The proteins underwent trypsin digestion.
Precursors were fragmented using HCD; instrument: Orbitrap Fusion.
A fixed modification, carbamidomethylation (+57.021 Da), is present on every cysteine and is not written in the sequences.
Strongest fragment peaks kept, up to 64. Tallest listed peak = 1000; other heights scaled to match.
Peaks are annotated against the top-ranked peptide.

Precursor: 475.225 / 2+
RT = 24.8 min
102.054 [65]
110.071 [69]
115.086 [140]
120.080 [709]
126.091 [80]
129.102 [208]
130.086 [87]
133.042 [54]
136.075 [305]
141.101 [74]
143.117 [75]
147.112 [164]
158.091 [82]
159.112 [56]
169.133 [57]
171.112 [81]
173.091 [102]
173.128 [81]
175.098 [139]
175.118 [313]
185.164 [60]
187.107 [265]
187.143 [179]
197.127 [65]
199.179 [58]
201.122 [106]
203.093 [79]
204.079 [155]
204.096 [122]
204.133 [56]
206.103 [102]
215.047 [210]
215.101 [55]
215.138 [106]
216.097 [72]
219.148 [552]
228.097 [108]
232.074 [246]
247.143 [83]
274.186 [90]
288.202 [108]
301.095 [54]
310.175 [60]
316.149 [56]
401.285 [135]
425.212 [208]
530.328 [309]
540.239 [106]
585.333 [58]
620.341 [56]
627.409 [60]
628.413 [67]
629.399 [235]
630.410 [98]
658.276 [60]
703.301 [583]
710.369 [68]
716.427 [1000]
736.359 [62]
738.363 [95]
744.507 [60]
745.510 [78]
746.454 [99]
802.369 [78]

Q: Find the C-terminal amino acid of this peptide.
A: It is arginine (R).

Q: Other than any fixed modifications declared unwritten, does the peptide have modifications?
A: No reportable modification.

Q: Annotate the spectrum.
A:
ion	m/z
y1	175.118
y3	425.212
y4	540.239
y5	703.301
y6	802.369
b2	247.143
y1-NH3	158.091
a2	219.148
Imm-F	120.080
Imm-Y	136.075

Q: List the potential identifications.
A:
- FVYDSYR (near certain)

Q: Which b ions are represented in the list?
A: b2.

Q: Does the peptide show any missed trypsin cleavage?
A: None.

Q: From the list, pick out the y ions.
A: y1, y3, y4, y5 and y6.

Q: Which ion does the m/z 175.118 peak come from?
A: m/z 175.118 is identified as y1, representing the last residue (R), charge 1+.